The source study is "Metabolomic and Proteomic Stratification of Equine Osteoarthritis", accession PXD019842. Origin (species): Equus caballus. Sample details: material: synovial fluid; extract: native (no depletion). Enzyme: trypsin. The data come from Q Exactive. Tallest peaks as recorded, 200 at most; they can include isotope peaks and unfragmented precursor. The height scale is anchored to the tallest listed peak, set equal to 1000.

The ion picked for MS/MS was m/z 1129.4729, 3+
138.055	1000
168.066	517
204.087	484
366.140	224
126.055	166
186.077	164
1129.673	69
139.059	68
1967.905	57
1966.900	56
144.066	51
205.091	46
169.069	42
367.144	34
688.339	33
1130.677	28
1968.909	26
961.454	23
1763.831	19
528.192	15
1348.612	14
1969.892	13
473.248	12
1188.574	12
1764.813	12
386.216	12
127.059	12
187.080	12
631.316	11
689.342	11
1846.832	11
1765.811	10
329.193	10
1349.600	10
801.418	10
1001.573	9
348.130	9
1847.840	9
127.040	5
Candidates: {"NSTLC[+57.0215]NLC[+57.0215]IGSASGPGR with an N-glycan of composition HexNAc4Hex5 (+1622.582 Da) (unlocalised)": "90%"}
Assignments: 138.06 [ox HexNAc fragment], 139.06 [ox HexNAc fragment 13C], 144.07 [ox HexNAc fragment], 168.07 [ox HexNAc-2H2O], 169.07 [ox HexNAc-2H2O 13C], 186.08 [ox HexNAc-H2O], 187.08 [ox HexNAc-H2O 13C], 204.09 [ox HexNAc], 205.09 [ox HexNAc 13C], 329.19 [y3], 366.14 [ox HexHexNAc], 367.14 [ox HexHexNAc 13C], 386.22 [y4], 473.25 [y5], 528.19 [ox Hex2HexNAc], 631.32 [y7], 688.34 [y8], 689.34 [y8 13C], 961.45 [y10], 1188.57 [y12], 1348.61 [y13], 1763.83 [Y0], 1966.90 [Y1], 1967.91 [Y1 13C], 1968.91 [Y1 13C2]